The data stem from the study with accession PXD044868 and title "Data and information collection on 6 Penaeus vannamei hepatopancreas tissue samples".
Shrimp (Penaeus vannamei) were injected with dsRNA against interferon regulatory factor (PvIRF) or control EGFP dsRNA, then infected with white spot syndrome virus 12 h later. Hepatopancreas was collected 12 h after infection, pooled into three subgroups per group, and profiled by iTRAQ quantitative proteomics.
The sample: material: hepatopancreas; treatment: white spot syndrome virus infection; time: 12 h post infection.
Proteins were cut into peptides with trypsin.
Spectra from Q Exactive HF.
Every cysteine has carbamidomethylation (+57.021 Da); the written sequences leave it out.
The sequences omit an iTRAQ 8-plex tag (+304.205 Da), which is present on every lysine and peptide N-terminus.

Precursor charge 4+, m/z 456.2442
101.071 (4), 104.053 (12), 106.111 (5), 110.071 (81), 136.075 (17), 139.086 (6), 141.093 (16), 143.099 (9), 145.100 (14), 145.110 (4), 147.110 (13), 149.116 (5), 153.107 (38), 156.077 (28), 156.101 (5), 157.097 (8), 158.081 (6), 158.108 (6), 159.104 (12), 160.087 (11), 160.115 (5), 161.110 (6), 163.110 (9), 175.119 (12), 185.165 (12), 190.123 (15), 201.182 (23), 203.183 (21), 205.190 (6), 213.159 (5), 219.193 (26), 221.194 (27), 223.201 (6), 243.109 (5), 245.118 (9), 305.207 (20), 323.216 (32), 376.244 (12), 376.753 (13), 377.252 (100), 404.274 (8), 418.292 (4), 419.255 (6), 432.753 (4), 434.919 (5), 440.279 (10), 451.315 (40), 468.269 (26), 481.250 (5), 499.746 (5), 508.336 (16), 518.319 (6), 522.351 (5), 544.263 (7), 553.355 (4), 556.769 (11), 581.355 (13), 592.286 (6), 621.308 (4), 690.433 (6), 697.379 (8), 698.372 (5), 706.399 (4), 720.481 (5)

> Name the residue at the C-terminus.
Lysine (K)

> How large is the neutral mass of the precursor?
The value is 1820.948 Da, the product of (m/z − 1.00728) and 4.

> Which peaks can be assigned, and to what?
110.07 [immonium H] | 451.32 [y1] | 136.08 [immonium Y] | 508.34 [y2] | 104.05 [immonium M] | 556.77 [b6 2+] | 592.29 [b7 2+] | 698.37 [b3] | 499.75 [b5 2+]

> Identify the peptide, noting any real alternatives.
TYEHYNAMGK (high)